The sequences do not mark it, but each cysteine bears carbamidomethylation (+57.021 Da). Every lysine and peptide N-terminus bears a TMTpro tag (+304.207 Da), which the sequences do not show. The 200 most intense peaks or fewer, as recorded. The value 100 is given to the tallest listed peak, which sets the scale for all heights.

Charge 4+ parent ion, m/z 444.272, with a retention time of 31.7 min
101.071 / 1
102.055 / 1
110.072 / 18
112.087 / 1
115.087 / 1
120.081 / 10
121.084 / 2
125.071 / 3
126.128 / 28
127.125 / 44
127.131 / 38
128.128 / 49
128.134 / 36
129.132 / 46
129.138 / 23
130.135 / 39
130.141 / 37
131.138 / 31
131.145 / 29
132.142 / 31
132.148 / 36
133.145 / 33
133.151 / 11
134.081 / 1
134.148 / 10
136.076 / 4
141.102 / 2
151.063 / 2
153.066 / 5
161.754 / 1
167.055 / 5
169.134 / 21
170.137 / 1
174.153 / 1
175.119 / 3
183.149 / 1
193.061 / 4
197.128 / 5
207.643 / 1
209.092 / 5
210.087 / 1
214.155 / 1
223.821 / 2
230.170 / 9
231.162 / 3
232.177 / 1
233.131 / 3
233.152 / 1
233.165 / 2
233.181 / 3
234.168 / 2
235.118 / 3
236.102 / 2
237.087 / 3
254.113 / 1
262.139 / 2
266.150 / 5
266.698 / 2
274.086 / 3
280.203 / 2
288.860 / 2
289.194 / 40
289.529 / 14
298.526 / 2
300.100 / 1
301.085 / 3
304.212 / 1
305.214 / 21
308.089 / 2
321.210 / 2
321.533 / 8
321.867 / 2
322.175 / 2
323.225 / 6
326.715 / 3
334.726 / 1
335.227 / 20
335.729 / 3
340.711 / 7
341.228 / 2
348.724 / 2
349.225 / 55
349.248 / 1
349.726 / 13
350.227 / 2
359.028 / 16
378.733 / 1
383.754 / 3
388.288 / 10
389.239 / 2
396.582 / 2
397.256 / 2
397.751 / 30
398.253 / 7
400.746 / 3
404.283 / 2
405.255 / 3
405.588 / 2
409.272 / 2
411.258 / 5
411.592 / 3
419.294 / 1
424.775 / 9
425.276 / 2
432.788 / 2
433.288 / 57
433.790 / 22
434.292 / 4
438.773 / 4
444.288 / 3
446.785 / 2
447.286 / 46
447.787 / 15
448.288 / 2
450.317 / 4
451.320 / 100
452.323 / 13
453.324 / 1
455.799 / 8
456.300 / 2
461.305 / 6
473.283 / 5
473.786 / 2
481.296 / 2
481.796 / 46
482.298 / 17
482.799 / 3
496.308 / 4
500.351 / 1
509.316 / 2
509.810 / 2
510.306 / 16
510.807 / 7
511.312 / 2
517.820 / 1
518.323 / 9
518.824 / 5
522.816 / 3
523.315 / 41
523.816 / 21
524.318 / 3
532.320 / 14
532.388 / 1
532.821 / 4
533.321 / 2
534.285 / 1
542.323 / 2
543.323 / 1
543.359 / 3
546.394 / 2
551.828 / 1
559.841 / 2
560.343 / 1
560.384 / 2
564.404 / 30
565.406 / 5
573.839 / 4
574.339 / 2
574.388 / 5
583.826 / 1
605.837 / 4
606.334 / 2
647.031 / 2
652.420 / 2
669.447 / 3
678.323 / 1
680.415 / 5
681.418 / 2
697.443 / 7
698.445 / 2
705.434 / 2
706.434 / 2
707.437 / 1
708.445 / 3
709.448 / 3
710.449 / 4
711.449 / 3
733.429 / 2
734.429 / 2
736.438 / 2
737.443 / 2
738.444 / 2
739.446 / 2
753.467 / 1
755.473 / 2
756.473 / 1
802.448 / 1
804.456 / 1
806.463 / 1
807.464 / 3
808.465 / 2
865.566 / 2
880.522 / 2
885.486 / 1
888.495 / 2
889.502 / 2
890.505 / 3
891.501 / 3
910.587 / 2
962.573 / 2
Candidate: RVHPVS(-h2o)TM(ox)IK 85%; alternatively RVHPVST(-h2o)M(ox)IK 5%
Molecular formula: C67[13C]14H138N18[15N]4O19S
Calculated monoisotopic mass: 1773.0580 Da
Explained intensity: 69%
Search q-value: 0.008
Protein match: L-lactate dehydrogenase A chain (LDHA, P00338)
Protein's organism: Homo sapiens
Stretches of unproven order: none
Fragment ions (best match):
110.072  immonium H
112.087  immonium R-NH3
126.128  tag reporter
127.125  tag reporter
127.131  tag reporter
128.128  tag reporter
128.134  tag reporter
129.132  tag reporter
129.138  tag reporter
130.135  tag reporter
130.141  tag reporter
131.138  tag reporter
131.145  tag reporter
132.142  tag reporter
132.148  tag reporter
133.145  tag reporter
133.151  tag reporter
134.148  tag reporter
169.134  internal PV-CO
170.137  internal PV-CO+i
197.128  internal PV
231.162  b1^2
233.152  b3^3
235.118  internal HP
266.150  internal PVS(-h2o)
298.526  b5^3
305.214  tag ion
321.533  b6^3
321.867  b6^3+i
340.711  b3-NH3^2
349.225  b3^2
349.726  b3^2+i
350.227  b3^2+2i
389.239  b4-NH3^2
397.751  b4^2
398.253  b4^2+i
438.773  b5-NH3^2
447.286  b5^2
447.787  b5^2+i
448.288  b5^2+2i
451.320  y1
452.323  y1+i
453.324  y1+2i
473.283  b6-NH3^2
473.786  b6-NH3^2+i
481.796  b6^2
482.298  b6^2+i
482.799  b6^2+2i
523.315  b7-H2O^2
523.816  b7-H2O^2+i
524.318  b7-H2O^2+2i
532.320  b7^2
532.388  a2
532.821  b7^2+i
533.321  b7^2+2i
543.359  b2-NH3
546.394  y2-H2O
560.384  b2
564.404  y2
565.406  y2+i
605.837  b8^2
606.334  b8^2+i
669.447  a3
680.415  b3-NH3
681.418  b3-NH3+i
697.443  b3
698.445  b3+i

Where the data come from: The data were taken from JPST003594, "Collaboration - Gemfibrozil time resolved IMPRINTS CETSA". The sample was obtained from Homo sapiens. Experimental condition: strain: PC3; fraction: 18. Digest: trypsin. Instrument: Q Exactive; fragmentation: HCD.